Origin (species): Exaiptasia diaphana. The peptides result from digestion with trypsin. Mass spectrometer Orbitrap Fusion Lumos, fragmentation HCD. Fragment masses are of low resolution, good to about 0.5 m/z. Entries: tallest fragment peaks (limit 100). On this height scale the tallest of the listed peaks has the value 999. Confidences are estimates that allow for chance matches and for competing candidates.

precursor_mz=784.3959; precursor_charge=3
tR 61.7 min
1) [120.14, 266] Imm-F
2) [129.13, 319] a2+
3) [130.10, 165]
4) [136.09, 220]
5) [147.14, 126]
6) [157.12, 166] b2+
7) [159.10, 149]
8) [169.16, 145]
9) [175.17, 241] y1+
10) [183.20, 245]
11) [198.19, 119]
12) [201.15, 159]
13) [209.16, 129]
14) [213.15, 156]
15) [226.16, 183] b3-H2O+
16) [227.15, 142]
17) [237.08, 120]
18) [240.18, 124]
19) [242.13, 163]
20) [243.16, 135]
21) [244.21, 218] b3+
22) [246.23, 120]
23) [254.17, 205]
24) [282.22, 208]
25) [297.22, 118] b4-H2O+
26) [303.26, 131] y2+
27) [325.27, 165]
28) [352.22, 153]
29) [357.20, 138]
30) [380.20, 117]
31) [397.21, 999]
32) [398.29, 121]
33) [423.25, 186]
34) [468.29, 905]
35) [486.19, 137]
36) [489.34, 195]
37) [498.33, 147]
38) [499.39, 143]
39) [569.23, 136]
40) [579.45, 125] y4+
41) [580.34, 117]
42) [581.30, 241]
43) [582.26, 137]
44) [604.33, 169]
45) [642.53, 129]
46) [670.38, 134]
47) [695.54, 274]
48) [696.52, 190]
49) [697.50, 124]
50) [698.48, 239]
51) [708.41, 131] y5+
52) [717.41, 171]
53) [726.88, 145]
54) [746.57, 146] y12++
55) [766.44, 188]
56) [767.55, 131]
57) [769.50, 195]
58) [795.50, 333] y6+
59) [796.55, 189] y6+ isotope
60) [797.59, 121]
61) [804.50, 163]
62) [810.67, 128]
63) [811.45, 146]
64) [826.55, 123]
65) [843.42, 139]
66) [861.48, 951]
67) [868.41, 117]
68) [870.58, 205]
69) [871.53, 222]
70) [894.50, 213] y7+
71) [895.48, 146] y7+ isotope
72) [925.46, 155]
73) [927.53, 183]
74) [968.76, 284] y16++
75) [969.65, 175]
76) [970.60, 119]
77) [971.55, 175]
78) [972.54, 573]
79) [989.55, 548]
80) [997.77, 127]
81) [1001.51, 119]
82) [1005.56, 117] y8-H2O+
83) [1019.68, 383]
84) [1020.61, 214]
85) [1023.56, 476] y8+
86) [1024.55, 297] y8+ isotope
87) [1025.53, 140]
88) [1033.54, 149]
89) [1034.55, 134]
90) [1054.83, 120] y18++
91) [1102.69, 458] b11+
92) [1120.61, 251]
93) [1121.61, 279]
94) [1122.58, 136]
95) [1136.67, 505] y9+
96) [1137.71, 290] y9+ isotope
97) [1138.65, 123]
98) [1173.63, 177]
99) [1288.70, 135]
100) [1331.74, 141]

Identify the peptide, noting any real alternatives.
- VGSATSDIEQNIIEVSEFEKR, very high

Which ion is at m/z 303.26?
The peak at m/z 303.26 is y2+: the last 2 residues (KR), charge 1+.

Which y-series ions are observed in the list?
y1, y2, y4, y5, y6, y7, y8, y9, y12, y16 and y18.

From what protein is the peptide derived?
RNA helicase (A0A913YGD1), residues 547 to 567.